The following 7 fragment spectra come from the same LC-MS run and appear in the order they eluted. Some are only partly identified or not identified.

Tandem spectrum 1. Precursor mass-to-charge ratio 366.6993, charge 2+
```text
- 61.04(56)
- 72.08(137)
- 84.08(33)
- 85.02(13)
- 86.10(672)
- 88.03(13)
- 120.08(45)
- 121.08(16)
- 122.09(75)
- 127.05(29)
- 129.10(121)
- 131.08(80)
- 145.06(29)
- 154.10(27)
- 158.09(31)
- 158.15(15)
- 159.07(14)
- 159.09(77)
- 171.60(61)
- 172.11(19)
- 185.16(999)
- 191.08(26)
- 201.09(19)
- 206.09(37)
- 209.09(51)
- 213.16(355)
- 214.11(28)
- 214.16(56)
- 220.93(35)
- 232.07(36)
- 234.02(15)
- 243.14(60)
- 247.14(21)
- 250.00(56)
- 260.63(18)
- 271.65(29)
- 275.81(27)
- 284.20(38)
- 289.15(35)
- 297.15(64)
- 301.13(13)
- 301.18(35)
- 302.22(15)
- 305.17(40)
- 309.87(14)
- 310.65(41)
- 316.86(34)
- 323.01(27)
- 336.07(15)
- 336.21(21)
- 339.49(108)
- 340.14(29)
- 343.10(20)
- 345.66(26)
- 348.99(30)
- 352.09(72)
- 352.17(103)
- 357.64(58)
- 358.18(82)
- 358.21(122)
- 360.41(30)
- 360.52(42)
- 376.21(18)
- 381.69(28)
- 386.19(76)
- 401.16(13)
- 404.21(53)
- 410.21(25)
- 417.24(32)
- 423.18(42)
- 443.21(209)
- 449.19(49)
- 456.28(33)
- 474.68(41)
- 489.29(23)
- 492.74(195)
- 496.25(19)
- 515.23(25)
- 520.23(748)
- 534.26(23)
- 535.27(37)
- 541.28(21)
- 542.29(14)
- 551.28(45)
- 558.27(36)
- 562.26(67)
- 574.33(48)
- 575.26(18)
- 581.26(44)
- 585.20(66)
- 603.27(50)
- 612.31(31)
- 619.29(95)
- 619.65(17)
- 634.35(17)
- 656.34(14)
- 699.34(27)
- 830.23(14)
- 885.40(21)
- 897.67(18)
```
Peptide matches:
1. LVAC(+57.02)GGR (moderate)
Annotated peaks: 185.16: a2 | 520.23: y5 | 86.10: L/I immonium | 213.16: b2 | 72.08: V immonium | 619.29: y6 | 449.19: y4 | 284.20: b3 | 558.27: b6 | 158.09: y1-NH3

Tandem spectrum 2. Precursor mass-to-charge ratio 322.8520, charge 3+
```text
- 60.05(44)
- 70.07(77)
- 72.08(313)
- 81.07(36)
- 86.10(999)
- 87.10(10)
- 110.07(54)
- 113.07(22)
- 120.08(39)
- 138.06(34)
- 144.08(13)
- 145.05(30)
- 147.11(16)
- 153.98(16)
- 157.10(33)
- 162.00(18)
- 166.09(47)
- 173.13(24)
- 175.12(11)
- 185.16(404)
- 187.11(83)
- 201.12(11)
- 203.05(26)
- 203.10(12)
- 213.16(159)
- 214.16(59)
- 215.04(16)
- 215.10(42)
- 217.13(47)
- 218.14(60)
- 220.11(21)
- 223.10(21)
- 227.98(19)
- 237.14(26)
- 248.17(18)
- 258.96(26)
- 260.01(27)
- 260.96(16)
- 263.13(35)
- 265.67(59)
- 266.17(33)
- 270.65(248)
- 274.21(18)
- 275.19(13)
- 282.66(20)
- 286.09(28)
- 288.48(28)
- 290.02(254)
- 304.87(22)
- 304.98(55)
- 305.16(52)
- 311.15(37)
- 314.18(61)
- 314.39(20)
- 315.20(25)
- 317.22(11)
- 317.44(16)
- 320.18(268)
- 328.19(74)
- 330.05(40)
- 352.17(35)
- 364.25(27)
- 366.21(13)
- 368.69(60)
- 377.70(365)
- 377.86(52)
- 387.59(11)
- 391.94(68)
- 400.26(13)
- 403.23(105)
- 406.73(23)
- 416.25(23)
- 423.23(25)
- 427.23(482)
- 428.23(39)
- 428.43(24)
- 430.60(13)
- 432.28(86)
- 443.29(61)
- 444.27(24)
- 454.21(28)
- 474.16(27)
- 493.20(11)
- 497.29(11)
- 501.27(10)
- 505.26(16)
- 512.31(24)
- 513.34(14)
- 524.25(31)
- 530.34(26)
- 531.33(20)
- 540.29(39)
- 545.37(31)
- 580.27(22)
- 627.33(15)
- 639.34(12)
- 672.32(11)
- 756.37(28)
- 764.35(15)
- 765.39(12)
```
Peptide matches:
1. LVDVHEVR (very strong)
Mods: none
Precursor error: +4.9 ppm
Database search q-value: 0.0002
From protein: Acetolactate synthase small subunit (L484_020364, W9RQN9)
Annotated peaks: 86.10: L/I immonium | 427.23: y7^2+ | 185.16: a2 | 377.70: y6^2+ | 72.08: V immonium | 320.18: y5^2+ | 270.65: y4^2+ | 213.16: b2 | 403.23: y3 | 328.19: b3 | 368.69: y6-H2O^2+ | 110.07: H immonium | 540.29: y4 | 282.66: b5^2+ | 175.12: y1

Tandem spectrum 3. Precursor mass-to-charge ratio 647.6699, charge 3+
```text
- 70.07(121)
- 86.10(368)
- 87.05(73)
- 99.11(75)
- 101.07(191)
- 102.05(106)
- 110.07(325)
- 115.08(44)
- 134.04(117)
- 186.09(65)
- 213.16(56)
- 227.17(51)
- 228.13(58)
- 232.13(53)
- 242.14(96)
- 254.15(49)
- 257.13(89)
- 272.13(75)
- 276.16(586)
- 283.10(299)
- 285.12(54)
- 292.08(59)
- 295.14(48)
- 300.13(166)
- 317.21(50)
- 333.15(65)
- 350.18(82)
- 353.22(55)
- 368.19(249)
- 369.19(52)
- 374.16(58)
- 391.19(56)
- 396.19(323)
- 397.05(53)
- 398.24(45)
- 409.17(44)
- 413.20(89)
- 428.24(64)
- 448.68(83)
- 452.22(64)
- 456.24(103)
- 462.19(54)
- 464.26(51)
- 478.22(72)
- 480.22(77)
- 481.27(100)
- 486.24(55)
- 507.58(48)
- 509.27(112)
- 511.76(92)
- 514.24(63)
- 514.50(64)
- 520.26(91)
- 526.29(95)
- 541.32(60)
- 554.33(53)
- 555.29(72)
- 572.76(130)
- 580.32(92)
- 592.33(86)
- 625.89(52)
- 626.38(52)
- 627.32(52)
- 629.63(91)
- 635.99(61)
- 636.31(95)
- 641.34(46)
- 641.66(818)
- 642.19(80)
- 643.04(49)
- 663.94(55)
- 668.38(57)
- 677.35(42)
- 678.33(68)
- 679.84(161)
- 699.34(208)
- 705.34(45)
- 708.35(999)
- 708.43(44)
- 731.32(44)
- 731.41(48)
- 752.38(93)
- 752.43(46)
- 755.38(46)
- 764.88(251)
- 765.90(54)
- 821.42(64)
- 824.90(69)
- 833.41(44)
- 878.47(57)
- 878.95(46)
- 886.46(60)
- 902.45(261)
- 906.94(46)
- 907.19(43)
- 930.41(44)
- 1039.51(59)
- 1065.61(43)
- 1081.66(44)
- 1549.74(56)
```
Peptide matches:
1. QGNLLGTAFHPELTADTR (very strong)
Mods: none
Precursor error: +6.5 ppm
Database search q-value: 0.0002
From protein: glutaminase (L484_007670, W9RH61)
Annotated peaks: 708.35: y13^2+ | 641.66: precursor-H2O^3+ | 276.16: y2 | 86.10: L/I immonium | 110.07: H immonium | 396.19: b4-NH3 | 283.10: b3-NH3 | 902.45: y8 | 764.88: y14^2+ | 699.34: y13-H2O^2+ | 101.07: a1 | 300.13: b3 | 679.84: y12^2+ | 70.07: P immonium | 509.27: b5-NH3 | 102.05: E immonium | 526.29: b5 | 520.26: b10^2+ | 272.13: a3 | 87.05: N immonium | 824.90: b16-NH3^2+ | 186.09: b2 | 821.42: y15^2+ | 1039.51: y9 | 228.13: internal NL | 374.16: y3-NH3 | 391.19: y3 | 398.24: internal GNLL | 833.41: b16^2+

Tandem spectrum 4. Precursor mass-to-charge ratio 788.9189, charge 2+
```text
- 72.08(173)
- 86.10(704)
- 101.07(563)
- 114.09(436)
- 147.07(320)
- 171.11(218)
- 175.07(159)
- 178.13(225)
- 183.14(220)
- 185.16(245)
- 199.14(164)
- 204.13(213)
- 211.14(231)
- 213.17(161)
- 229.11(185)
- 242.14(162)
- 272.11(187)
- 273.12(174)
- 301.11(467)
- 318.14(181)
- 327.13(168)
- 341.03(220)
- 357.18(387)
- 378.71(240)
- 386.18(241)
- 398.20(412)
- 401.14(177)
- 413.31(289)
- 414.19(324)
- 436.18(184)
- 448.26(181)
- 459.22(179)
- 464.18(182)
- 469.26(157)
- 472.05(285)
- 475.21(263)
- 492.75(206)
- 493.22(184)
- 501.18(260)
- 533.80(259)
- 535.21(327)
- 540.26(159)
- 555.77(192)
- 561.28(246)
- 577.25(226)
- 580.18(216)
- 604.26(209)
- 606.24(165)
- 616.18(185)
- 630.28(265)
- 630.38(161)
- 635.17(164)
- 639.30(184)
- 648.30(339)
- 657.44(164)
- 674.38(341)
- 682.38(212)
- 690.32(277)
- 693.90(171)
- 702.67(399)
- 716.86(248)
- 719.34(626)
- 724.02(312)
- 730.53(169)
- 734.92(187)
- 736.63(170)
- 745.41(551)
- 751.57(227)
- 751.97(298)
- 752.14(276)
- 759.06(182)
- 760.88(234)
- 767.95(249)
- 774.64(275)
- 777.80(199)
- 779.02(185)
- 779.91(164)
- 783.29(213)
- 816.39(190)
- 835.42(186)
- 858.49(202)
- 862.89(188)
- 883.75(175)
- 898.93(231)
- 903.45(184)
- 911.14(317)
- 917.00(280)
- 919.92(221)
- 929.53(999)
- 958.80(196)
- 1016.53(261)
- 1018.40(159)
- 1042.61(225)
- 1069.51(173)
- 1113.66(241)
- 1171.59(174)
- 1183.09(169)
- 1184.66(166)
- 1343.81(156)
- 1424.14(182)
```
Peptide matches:
1. GDQYAIALALLDEGK (very strong)
Mods: none
Precursor error: +5.6 ppm
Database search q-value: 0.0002
From protein: 3'(2'),5'-bisphosphate nucleotidase (L484_020691, W9QUB9)
Annotated peaks: 929.53: y9 | 86.10: L/I immonium | 719.34: b7 | 745.41: y7 | 301.11: b3 | 674.38: y6 | 648.30: b6 | 535.21: b5 | 630.28: b6-H2O | 1016.53: b10 | 561.28: y5 | 1113.66: y11 | 1042.61: y10 | 858.49: y8 | 903.45: b9 | 436.18: a4 | 464.18: b4 | 273.12: a3 | 693.90: y13-H2O^2+ | 779.91: precursor-H2O^2+

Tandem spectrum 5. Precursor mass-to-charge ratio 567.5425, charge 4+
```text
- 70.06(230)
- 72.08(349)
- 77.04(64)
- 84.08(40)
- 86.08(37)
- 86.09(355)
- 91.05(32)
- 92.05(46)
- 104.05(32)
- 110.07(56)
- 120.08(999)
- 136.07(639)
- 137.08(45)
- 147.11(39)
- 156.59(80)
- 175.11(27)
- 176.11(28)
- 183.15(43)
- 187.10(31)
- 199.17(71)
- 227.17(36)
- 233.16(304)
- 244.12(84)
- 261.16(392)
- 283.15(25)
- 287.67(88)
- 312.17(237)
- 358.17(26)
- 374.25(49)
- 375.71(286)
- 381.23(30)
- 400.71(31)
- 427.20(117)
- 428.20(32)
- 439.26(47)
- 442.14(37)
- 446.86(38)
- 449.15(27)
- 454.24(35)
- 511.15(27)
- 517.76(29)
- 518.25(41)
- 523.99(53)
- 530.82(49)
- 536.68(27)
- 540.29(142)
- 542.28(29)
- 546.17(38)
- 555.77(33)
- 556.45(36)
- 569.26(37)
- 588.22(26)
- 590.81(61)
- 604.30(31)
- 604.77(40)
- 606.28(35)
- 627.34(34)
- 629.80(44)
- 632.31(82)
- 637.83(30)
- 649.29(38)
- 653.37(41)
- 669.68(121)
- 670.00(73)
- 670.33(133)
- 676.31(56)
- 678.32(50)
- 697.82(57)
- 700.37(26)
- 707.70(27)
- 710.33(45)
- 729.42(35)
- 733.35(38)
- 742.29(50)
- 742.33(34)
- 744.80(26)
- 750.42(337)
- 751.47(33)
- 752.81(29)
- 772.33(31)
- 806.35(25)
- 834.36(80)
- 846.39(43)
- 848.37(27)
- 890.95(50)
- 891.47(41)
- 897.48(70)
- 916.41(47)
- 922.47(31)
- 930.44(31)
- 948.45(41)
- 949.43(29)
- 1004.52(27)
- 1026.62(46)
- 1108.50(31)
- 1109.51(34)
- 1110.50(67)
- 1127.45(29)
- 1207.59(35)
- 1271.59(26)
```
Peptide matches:
1. FIINDKDFDVYFPILDHR (very strong)
Mods: none
Precursor error: -0.6 ppm
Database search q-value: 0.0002
From protein: 30S ribosomal protein S9 (L484_002751, W9QBL3)
Annotated peaks: 120.08: F immonium | 136.07: Y immonium | 261.16: b2 | 86.09: L/I immonium | 72.08: V immonium | 750.42: y6 | 233.16: a2 | 375.71: y6^2+ | 312.17: y2 | 70.06: P immonium | 540.29: y4 | 669.68: y16^3+ | 427.20: y3 | 897.48: y7 | 110.07: H immonium | 374.25: b3 | 653.37: y5 | 1207.59: b10 | 604.30: b10^2+ | 637.83: y10^2+ | 358.17: internal NDK

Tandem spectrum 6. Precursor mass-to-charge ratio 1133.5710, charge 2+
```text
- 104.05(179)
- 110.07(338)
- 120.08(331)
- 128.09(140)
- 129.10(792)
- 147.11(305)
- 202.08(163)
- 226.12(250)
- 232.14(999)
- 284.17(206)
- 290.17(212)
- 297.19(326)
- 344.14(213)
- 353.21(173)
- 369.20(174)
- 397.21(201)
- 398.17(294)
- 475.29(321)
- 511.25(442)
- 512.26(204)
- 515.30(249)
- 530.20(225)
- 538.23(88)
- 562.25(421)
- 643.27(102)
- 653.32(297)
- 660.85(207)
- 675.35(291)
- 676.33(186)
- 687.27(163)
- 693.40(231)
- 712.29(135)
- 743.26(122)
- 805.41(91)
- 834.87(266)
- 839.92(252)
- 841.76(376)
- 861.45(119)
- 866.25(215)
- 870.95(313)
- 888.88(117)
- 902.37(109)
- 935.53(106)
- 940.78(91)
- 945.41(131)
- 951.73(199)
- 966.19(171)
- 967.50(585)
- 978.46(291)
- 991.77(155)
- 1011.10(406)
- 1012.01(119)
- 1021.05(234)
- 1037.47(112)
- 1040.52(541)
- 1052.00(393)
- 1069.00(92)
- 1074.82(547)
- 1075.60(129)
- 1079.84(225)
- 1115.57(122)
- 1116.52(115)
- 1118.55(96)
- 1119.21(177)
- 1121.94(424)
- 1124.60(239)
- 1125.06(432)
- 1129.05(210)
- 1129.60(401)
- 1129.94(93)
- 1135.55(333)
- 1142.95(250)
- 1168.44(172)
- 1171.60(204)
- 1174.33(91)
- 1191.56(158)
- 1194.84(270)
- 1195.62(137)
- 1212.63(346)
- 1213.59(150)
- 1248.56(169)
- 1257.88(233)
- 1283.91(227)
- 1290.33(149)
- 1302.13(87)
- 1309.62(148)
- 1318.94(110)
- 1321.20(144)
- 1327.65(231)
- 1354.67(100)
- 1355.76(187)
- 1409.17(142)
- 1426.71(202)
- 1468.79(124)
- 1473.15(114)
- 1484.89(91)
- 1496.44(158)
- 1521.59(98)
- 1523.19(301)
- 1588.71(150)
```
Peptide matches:
1. (+42.01)-SGGPGLESLVDHTISVITNDGR (very strong)
Mods: acetylation on the N-terminus
Precursor error: +1.7 ppm
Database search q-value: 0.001
From protein: U6 snRNA-associated Sm-like protein LSm8 (LSM8, W9QJF6)
Annotated peaks: 232.14: y2 | 1040.52: y20^2+ | 511.25: b6 | 1125.06: precursor-NH3^2+ | 562.25: y5 | 1212.63: y11 | 110.07: H immonium | 398.17: b5 | 675.35: y6 | 1327.65: y12 | 1426.71: y13 | 1191.56: b12 | 1309.62: y12-H2O | 1195.62: y11-NH3 | 861.45: y8 | 1012.01: y19^2+ | 805.41: y15-NH3^2+

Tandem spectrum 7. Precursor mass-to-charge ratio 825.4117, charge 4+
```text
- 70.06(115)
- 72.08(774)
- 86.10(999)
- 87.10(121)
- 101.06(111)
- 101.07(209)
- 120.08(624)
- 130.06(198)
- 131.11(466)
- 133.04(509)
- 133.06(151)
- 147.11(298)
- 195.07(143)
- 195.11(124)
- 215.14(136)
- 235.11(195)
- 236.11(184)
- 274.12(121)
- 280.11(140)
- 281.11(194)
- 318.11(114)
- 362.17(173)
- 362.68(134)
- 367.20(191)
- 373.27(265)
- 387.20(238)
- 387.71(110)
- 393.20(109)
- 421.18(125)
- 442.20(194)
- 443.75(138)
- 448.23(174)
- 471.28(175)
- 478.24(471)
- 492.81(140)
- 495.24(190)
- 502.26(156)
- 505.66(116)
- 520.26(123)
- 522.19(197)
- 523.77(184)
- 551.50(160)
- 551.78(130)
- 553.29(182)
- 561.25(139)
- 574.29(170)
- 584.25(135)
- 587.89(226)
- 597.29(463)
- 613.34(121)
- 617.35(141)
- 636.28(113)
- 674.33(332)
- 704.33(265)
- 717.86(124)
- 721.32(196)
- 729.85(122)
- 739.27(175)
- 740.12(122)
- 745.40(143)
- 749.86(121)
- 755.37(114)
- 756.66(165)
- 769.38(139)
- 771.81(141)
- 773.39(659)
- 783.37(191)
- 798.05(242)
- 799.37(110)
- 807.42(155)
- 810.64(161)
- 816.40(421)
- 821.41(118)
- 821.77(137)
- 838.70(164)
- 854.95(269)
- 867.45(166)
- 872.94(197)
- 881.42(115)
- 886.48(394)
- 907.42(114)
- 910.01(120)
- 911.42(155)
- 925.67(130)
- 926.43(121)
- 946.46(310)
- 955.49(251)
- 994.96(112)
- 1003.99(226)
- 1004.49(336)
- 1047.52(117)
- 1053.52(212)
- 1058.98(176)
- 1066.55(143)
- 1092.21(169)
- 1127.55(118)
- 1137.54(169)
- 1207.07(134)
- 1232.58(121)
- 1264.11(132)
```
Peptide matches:
1. HPGGDPLVLC(+57.02)FVDFLSPAHAATAMDALQGYK (strong)
Mods: carbamidomethylation on C10
Precursor error: +6.8 ppm
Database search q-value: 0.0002
From protein: RRM domain-containing protein (L484_011845, W9S9U8)
Annotated peaks: 86.10: L/I immonium | 72.08: V immonium | 773.39: b8 | 120.08: F immonium | 133.04: C(cam) immonium | 597.29: b11^2+ | 816.40: y16^2+ | 886.48: b9 | 1004.49: y19^2+ iso1 | 674.33: b7 | 946.46: y18^2+ | 147.11: y1 | 704.33: b13^2+ | 387.20: b8^2+ | 1003.99: y19^2+ | 1053.52: y20^2+ | 872.94: y17^2+ | 367.20: y3 | 523.77: b10^2+ | 561.25: b6 | 443.75: b9^2+ | 1207.07: y22^2+ | 520.26: internal VLC(+57.02)F | 70.06: P immonium

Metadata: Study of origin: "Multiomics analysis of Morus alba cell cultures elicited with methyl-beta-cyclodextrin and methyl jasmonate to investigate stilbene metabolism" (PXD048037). Sample organism: Morus alba. Conditions of this sample: material: suspension culture cells; extract: total protein, phenol extraction, tryptic digest. Proteolytic enzyme: trypsin. Acquisition details: instrument 6550 iFunnel Q-TOF LC/MS, fragmentation CID.